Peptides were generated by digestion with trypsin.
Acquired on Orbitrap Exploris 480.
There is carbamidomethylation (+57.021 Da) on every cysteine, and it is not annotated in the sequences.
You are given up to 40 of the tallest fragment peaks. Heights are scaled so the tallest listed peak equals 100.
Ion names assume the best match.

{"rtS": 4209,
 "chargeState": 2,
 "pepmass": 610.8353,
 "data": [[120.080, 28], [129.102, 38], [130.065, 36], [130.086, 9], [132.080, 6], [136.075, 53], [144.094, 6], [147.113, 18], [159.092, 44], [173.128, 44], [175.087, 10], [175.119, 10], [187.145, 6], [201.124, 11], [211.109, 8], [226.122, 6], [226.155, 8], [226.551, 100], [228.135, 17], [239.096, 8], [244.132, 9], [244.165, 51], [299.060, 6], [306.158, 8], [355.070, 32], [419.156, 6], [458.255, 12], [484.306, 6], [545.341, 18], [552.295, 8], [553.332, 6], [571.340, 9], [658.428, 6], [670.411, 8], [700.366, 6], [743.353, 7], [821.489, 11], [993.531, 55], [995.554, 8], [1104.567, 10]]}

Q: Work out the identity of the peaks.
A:
* 175.119 = y1 +R
* 545.341 = y5
* 658.428 = y6 +L
* 821.489 = y7 +Y
* 993.531 = y9 +GD
* 228.135 = b2 +VQ
* 1104.567 = y10-NH3
* 552.295 = y10-H2O^2
* 211.109 = b2-NH3
* 136.075 = Y immonium

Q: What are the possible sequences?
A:
* VQGDYLGSLLR: very high, 99%